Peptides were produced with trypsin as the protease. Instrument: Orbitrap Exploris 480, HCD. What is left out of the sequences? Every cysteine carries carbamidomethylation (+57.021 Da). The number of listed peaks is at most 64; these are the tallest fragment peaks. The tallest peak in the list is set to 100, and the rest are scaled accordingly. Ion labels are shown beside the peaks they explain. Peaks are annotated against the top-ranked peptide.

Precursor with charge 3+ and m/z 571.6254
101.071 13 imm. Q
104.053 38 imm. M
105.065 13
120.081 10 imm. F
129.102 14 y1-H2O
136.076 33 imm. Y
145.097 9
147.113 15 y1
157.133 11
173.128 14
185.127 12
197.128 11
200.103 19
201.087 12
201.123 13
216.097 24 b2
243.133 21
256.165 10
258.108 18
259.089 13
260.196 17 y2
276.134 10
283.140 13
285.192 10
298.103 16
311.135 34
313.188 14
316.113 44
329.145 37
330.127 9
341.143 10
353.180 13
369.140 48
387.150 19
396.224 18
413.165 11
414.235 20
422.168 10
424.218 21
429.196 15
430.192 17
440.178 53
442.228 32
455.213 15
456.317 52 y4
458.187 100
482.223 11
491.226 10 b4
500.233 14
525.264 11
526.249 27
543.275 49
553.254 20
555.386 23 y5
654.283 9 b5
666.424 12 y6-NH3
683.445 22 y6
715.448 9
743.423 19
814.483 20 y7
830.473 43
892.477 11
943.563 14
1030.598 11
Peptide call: SQFQYSSAMQVPVLK
Confidence: 99%
PTMs: none
Chemical formula: C77H121N19O23S
Error: -3.5 ppm
Cleavages seen: 9 of 14
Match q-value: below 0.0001
Protein match: Large ribosomal subunit protein uL5 (rplE, A0A3E4IQH6)
Protein positions: 21-35
Organism: Bacteroides intestinalis